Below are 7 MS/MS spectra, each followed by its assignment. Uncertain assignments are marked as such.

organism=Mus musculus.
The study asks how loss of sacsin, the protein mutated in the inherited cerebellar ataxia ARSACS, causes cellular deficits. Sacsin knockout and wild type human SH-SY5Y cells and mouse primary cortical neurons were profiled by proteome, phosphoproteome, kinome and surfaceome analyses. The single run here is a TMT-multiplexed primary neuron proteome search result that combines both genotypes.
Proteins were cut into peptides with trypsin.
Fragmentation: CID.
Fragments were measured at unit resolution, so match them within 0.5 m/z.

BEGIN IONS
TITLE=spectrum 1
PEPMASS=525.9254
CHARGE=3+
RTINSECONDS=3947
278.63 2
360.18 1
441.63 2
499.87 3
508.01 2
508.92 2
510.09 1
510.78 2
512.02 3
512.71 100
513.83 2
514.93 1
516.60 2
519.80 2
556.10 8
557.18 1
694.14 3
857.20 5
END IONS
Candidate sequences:
1. [TMT6plex]-MAFDYYPFHR - 90%
Order taken from the database: M1-D4, P7-R10
Peaks accounted for: 278.63 (y4^2+), 441.63 (y6^2+), 556.10 (y4), 557.18 (y4 isotope), 694.14 (b4), 857.20 (b5)

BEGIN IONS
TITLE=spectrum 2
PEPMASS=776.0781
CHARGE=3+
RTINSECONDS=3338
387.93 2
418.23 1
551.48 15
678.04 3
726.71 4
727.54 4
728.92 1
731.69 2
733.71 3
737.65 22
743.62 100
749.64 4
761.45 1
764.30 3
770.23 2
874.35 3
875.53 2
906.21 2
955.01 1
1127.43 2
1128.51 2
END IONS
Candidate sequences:
1. [TMT6plex]-STPFIVPSS[Phospho]PTEQGGRK[TMT6plex] - 70%
2. [TMT6plex]-STPFIVPS[Phospho]SPTEQGGRK[TMT6plex] - 15%
Peaks accounted for, taking the likeliest candidate: 418.23 (b2), 551.48 (y8^2+), 678.04 (y11-98^2+), 726.71 (y11^2+), 743.62 (precursor-98^3+), 770.23 (precursor-18^3+), 874.35 (b6), 875.53 (b6 isotope), 1127.43 (b9-98)

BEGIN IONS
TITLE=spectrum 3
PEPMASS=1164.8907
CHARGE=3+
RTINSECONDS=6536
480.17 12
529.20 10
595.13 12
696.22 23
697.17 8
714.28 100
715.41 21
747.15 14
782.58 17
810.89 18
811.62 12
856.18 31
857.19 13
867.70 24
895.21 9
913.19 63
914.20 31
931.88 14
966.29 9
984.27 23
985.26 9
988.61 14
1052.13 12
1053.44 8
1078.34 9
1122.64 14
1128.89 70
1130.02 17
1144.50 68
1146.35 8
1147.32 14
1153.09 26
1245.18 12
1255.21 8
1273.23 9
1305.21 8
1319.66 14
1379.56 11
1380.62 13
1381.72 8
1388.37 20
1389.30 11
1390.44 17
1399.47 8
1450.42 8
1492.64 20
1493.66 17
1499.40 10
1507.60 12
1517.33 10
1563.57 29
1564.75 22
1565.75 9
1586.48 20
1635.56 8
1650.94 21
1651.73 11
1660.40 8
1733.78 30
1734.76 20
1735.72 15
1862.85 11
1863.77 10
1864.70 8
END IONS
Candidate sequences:
1. [TMT6plex]-WIGQPPGLSDVLAGLELEDEC[Carbamidomethyl]AGC[Carbamidomethyl]TDGTFR - 99%
Order taken from the database: W1-I2, G3-Q4, P5-L8, S9-V11, A13-L15, G27-T28, F29-R30
Peaks accounted for: 480.17 (y4), 529.20 (b2), 595.13 (y5), 696.22 (y6), 714.28 (b4), 715.41 (b4 isotope), 856.18 (y7), 857.19 (y7 isotope), 867.70 (b15^2+), 895.21 (y8-18), 913.19 (y8), 914.20 (y8 isotope), 931.88 (b16^2+), 966.29 (y9-18), 984.27 (y9), 985.26 (y9 isotope), 988.61 (b17^2+), 1053.44 (b18^2+), 1078.34 (b8), 1144.50 (y10), 1273.23 (y11), 1379.56 (b11), 1388.37 (y12), 1389.30 (y12 isotope), 1399.47 (b24^2+), 1492.64 (b12), 1493.66 (b12 isotope), 1499.40 (y13-18), 1507.60 (b26^2+), 1517.33 (y13), 1586.48 (b28^2+), 1733.78 (b15), 1734.76 (b15 isotope), 1862.85 (b16), 1863.77 (b16 isotope)

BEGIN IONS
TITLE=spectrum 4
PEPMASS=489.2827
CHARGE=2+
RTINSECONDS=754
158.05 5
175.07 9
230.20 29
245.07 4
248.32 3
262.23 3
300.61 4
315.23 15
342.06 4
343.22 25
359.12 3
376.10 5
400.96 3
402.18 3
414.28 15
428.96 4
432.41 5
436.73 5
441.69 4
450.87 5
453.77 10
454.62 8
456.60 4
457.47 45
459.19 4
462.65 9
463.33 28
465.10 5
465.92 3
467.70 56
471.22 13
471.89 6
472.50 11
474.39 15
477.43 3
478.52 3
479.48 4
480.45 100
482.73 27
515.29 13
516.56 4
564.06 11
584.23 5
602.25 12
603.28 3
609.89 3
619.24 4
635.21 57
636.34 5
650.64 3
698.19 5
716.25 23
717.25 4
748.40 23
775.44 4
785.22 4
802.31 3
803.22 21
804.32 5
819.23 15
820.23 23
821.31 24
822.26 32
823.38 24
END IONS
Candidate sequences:
1. [TMT6plex]-IATSNSR - 99%
Order taken from the database: none
Peaks accounted for: 158.05 (y1-17), 175.07 (y1), 245.07 (y2-17), 262.23 (y2), 315.23 (a1), 343.22 (b1), 359.12 (y3-17), 376.10 (y3), 414.28 (b2), 463.33 (y4), 480.45 (precursor-18^2+), 515.29 (b3), 564.06 (y5), 584.23 (b4-18), 602.25 (b4), 603.28 (b4 isotope), 635.21 (y6), 636.34 (y6 isotope), 716.25 (b5), 717.25 (b5 isotope), 803.22 (b6), 804.32 (b6 isotope)

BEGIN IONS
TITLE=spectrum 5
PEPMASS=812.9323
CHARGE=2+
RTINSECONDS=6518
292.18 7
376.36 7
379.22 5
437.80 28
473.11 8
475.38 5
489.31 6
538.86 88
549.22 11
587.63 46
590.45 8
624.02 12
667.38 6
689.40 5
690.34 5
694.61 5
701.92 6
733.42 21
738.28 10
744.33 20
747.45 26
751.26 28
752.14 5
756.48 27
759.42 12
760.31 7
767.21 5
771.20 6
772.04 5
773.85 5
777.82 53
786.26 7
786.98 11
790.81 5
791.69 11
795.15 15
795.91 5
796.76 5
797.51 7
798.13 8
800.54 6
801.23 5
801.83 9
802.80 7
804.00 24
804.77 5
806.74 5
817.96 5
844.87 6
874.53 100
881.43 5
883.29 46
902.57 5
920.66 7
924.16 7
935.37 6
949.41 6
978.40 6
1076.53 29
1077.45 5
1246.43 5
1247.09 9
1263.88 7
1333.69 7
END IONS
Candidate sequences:
1. [TMT6plex]-RFLLDSDGLSC[Carbamidomethyl]L - 99%
Order taken from the database: R1-L4, S6-D7, G8-L9
Peaks accounted for: 292.18 (y2), 379.22 (y3), 538.86 (b7^2+), 549.22 (y5), 624.02 (b9^2+), 747.45 (b11^2+), 751.26 (y7), 752.14 (y7 isotope), 759.42 (b4), 760.31 (b4 isotope), 804.00 (precursor-18^2+), 874.53 (b5), 1076.53 (b7), 1077.45 (b7 isotope), 1333.69 (b10)

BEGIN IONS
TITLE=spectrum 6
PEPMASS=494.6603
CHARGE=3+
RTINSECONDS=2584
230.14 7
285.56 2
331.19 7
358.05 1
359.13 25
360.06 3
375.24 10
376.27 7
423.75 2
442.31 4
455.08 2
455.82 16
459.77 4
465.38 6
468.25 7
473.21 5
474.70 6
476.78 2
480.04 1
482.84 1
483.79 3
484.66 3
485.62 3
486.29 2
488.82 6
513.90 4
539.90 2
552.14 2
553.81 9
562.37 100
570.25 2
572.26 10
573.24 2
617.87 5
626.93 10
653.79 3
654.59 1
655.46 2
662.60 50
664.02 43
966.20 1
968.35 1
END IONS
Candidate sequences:
1. [TMT6plex]-EPPK[TMT6plex]PVK[TMT6plex] - 99%
Order taken from the database: P5-V6
Peaks accounted for: 331.19 (a1), 359.13 (b1), 360.06 (b1 isotope), 375.24 (y6^3+), 455.82 (b4^2+), 465.38 (y4^2+), 488.82 (precursor-18^3+), 513.90 (y5^2+), 553.81 (b6^2+), 562.37 (y6^2+), 572.26 (y3), 573.24 (y3 isotope)

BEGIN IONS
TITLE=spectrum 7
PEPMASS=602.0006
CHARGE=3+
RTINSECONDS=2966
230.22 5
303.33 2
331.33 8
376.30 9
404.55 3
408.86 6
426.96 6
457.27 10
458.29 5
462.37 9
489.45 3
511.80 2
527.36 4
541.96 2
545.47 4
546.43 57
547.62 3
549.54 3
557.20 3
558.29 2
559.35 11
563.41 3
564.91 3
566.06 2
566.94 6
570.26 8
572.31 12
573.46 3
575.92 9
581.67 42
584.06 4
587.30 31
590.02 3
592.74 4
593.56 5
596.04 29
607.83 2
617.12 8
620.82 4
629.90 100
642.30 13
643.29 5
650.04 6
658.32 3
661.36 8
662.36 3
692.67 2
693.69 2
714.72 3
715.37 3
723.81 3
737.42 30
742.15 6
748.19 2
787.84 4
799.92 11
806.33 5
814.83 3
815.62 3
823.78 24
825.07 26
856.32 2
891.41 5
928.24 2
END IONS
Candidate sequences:
1. [TMT6plex]-TPVDRDTEDGLK[TMT6plex] - 99%
Order taken from the database: P2-V3, R5-D6, T7-E8
Peaks accounted for: 303.33 (a1), 331.33 (b1), 376.30 (y1), 457.27 (b6^2+), 489.45 (y2), 527.36 (b3), 546.43 (y3), 547.62 (y3 isotope), 572.31 (b8^2+), 581.67 (y8^2+), 596.04 (precursor-18^3+), 629.90 (b9^2+), 642.30 (b4), 643.29 (b4 isotope), 658.32 (b10^2+), 661.36 (y4), 662.36 (y4 isotope), 737.42 (y11^2+), 891.41 (y6)